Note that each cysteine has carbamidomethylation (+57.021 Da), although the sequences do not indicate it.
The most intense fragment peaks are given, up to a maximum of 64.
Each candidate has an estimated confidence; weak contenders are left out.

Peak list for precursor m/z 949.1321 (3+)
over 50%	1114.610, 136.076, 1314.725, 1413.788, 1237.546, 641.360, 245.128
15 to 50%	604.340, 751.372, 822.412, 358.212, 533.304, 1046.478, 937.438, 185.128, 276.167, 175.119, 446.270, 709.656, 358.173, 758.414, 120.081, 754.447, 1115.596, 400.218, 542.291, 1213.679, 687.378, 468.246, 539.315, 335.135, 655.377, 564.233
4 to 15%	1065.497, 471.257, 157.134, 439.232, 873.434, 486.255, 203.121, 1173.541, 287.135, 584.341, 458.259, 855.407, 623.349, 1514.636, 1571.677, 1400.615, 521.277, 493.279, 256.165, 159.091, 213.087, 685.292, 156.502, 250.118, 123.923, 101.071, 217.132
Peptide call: LAISQAAVPFIYGNYGDQN[+0.9840]AM[+15.9949]ASGITR
Conf.: 85%
Other candidates: LAISQAAVPFIYGNYGDQN[+0.9840]AM[+15.9949]ASGLTR 10%
The sequence fits with Ile and with Leu.
Mods: deamidation on N19 and oxidation on M21 | Molecular formula: C125H193N33O41S | Monoisotopic mass: 2844.3752 Da | Precursor error: -0.3 ppm | Matched intensity: 59% | Order taken from the database: L1-A2, I3-A6, P9-Y12, G16-D17, G24-I25
Interpreted peaks, assuming the first:
101.07 imm Q
120.08 imm F
136.08 imm Y
157.13 a2
175.12 y1
185.13 b2
217.13 internal PF-CO
245.13 internal PF
276.17 y2
287.14 internal SQA
335.14 internal YGN
358.17 internal SQAA
358.21 internal PFI
400.22 internal AISQ
446.27 y4
521.28 internal PFIY
533.30 y5
584.34 b6
604.34 y6
655.38 b7
687.38 y7-CH4SO
751.37 y7
754.45 b8
758.41 y8-CH4SO
822.41 y8
937.44 y9
1046.48 y19++
1065.50 y10
1173.54 y12-CH4SO
1237.55 y12
1400.62 y13
1514.64 y14
1571.68 y15

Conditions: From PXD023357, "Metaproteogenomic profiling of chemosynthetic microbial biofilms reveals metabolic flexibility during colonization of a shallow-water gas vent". Proteins extracted in Laemmli buffer with DTT, sonication, 95 °C, then urea; SDS-PAGE in-gel tryptic digest; label-free nanoLC-MS/MS on C18 with Q Exactive HF, data-dependent top-20 HCD; X!Tandem search against metagenomes. The peptides result from digestion with trypsin.